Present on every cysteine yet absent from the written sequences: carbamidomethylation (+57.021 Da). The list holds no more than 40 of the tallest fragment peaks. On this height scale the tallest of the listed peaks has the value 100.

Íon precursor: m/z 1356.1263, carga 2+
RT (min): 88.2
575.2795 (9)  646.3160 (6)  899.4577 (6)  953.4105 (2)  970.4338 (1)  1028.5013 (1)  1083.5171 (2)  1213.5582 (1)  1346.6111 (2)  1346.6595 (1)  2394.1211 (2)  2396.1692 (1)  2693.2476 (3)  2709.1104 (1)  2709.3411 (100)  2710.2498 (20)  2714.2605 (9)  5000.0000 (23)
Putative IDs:
1. MYNFTELAIELNEGEPDVAPTDSR | possible, 60%
2. another sequence or form | possible, 40%
Peaks accounted for: 575.2795 -> y5+ | 646.3160 -> y6+ | 953.4105 -> b8-NH3+ | 970.4338 -> b8+ | 1083.5171 -> b9+

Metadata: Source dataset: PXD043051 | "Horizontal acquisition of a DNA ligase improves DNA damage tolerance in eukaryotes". The sample was taken from Adineta vaga. Conditions of this sample: material: whole animal soluble protein extract. Peptides were produced with trypsin as the protease. Instrument = timsTOF Pro.